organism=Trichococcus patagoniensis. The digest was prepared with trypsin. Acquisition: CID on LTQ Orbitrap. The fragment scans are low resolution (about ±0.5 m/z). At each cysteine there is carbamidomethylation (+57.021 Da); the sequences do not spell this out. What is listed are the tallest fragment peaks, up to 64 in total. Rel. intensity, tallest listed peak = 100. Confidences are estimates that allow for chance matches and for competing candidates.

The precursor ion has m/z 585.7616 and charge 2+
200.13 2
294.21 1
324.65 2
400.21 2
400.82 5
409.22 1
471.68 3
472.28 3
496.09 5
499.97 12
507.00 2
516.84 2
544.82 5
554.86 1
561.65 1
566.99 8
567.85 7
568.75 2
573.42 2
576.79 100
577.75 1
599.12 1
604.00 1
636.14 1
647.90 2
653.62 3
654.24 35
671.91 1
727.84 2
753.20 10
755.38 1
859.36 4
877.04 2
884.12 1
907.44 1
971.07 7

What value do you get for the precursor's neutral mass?
Computed: 1169.509 Da. Method: (m/z − 1.00728) × 2.

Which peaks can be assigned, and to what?
400.21 b4-H2O | 400.82 b4-NH3 | 496.09 y4 | 499.97 b5-NH3 | 566.99 y5 | 576.79 p-H2O++ | 654.24 y6 | 753.20 y7 | 859.36 b9-H2O | 877.04 b9 | 971.07 y9

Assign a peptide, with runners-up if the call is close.
QASMVSASDM(ox)K
Certainty: very strong
Not ruled out: none found